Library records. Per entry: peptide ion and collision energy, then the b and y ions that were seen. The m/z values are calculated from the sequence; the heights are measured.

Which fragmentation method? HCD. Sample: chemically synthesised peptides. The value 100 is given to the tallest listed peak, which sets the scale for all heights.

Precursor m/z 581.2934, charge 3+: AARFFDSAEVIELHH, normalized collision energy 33
143.081	3	b2
156.077	65	y1
293.136	40	y2
299.183	7	b3
324.677	16	y5^2
354.677	5	b6^2
374.211	6	y6^2
398.193	16	b7^2
406.220	31	y3
433.711	7	b8^2
438.732	2	y7^2
446.251	4	b4
498.233	11	b9^2
535.262	57	y4
547.767	2	b10^2
593.319	9	b5
648.346	79	y5
708.346	45	b6
747.415	34	y6
795.378	44	b7
866.416	57	b8
876.457	16	y7
947.495	2	y8
995.458	100	b9
1094.526	21	b10

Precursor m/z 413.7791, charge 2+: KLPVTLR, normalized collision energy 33
175.119	23	y1
242.186	85	b2
288.203	3	y2
293.190	15	y5^2
389.251	25	y3
488.319	48	y4
585.372	100	y5
698.456	100	y6

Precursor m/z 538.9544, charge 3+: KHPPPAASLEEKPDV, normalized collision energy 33
118.086	15	y1
230.637	9	b4^2
233.113	6	y2
266.161	38	b2
279.163	21	b5^2
314.682	26	b6^2
330.166	100	y3
350.200	26	b7^2
393.716	26	b8^2
415.219	10	y7^2
450.259	7	b9^2
458.261	28	y4
458.735	2	y8^2
460.267	11	b4
514.780	5	b10^2
578.298	4	y11^2
579.301	1	b11^2
587.304	36	y5
626.825	16	y12^2
628.357	23	b6
643.349	1	b12^2
675.351	14	y13^2
699.394	21	b7
716.346	57	y6
743.880	4	y14^2
749.388	2	b14^2
786.426	20	b8
829.430	14	y7
899.510	2	b9
916.462	11	y8
987.499	4	y9
1058.536	1	y10
1155.589	1	y11

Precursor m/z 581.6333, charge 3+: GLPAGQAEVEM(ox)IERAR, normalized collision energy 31
171.113	8	b2
175.119	8	y1
268.166	6	b3
396.213	3	y6^2
402.257	3	y3
460.735	2	y7^2
510.269	6	y8^2
574.790	8	y9^2
610.309	24	y10^2
674.338	10	y11^2
702.849	100	y12^2
738.367	86	y13^2
786.894	73	y14^2
791.419	2	y6

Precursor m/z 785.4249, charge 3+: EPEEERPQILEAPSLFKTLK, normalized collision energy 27
147.113	5	y1
227.103	3	b2
260.197	3	y2
361.245	4	y3
467.292	64	y8^2
489.340	4	y4
502.811	29	y9^2
554.767	2	b9^2
567.332	9	y10^2
611.309	4	b10^2
623.874	10	y11^2
636.408	8	y5
675.830	6	b11^2
711.349	4	b12^2
749.492	5	y6
770.332	1	b6
792.972	4	y14^2
836.524	11	y7
871.022	5	y15^2
933.577	100	y8
1000.065	8	y17^2
1004.614	27	y9
1064.586	8	y18^2
1108.527	2	b9
1133.656	30	y10
1221.611	2	b10
1246.741	11	y11
1359.825	1	y12
1421.691	3	b12

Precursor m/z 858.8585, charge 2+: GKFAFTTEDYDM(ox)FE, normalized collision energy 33
148.060	31	y1
186.124	44	b2
295.129	100	y2
333.192	19	b3
404.229	32	b4
442.164	15	y3
499.235	4	b9^2
551.298	46	b5
557.191	3	y4
580.767	2	b10^2
638.280	9	b11^2
652.345	24	b6
711.798	3	b12^2
753.393	16	b7
882.436	25	b8
997.463	57	b9
1160.526	17	b10
1275.553	60	b11
1422.588	16	b12

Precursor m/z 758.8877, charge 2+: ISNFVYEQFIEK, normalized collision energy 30
147.113	10	y1
201.123	12	b2
276.155	10	y2
315.166	15	b3
389.239	8	y3
462.235	10	b4
536.308	14	y4
561.303	6	b5
664.366	11	y5
793.409	21	y6
956.472	100	y7
1055.541	52	y8
1202.609	23	y9
1316.652	13	y10
1403.684	13	y11

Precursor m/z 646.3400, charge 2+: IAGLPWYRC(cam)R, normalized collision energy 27
175.119	26	y1
185.128	22	b2
242.150	100	b3
335.150	10	y2
355.234	27	b4
469.227	91	y6^2
491.251	5	y3
525.769	12	y7^2
554.279	28	y8^2
589.798	29	y9^2
654.314	6	y4
840.393	5	y5
937.446	60	y6
957.531	6	b8
1107.552	5	y8
1117.561	13	b9

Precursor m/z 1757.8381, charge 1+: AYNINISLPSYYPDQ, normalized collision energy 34
147.076	10	y1
235.108	10	b2
262.103	16	y2
349.151	33	b3
359.156	100	y3
462.235	18	b4
522.219	32	y4
576.278	12	b5
689.362	17	b6
776.394	7	b7
869.368	23	y7
889.478	3	b8
982.452	3	y8

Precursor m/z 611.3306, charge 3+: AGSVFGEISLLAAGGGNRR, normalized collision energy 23
129.066	1	b2
216.098	5	b3
315.166	7	b4
462.235	4	b5
536.305	4	y11^2
592.847	6	y12^2
657.368	6	y13^2
685.879	59	y14^2
759.413	100	y15^2
808.947	9	y16^2
852.463	5	y17^2
880.974	4	y18^2

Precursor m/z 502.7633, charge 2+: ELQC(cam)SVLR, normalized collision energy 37
175.119	45	y1
243.134	5	b2
288.203	36	y2
317.671	1	y5^2
387.271	20	y3
474.303	65	y4
634.334	100	y5
762.393	64	y6
875.477	1	y7

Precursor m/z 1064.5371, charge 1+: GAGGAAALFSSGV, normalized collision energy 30
175.108	8	y2
186.087	6	b3
243.109	5	b4
262.140	15	y3
314.146	25	b5
349.172	17	y4
385.183	64	b6
456.220	100	b7
496.240	18	y5
569.304	75	b8
609.324	20	y6
680.361	7	y7
716.373	29	b9
803.405	10	b10